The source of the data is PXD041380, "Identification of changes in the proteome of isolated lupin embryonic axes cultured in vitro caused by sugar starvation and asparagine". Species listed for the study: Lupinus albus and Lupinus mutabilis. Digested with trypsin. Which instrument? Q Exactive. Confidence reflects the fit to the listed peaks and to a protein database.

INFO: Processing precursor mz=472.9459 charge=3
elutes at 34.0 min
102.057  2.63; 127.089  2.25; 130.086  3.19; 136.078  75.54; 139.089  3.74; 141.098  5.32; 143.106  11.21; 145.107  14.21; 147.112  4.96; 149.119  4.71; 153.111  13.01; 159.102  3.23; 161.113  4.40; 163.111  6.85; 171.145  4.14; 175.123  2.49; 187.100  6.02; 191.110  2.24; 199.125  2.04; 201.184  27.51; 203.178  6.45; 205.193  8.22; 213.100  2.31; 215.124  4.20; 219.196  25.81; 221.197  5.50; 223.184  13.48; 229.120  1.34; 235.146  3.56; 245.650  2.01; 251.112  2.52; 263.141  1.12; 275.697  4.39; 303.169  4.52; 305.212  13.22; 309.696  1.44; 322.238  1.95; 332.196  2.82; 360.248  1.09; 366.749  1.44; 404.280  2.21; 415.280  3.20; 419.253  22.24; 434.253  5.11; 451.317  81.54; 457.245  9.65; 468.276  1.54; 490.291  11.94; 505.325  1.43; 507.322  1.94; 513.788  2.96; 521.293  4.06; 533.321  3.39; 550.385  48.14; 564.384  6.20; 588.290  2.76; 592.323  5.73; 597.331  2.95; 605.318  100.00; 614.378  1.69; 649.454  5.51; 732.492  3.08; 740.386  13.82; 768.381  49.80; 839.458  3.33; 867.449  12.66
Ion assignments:
451.317 y1 +K(itraq8)
550.385 y2 +V
275.697 y2²⁺
649.454 y3 +V
419.253 b1 +(itraq8)-N
490.291 b2 +A
605.318 b3 +N(deam)
768.381 b4 +Y
867.449 b5 +V
588.290 b3-NH3
740.386 a4
839.458 a5
305.212 intact tag
Shortlist: {"(itraq8)-NAN(deam)YVVK(itraq8)": "almost certain, 99%"}
Mods: an iTRAQ 8-plex tag on the N-terminus, deamidation on N3 and an iTRAQ 8-plex tag on K7; Chemical formula: C50[13C]14H105N15[15N]2O18; Theoretical neutral mass: 1415.8234 Da; Precursor mass error: -5.3 ppm; Matched intensity: 52%; Bonds covered: 6 of 6; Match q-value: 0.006; Neutral mass: 1415.816 Da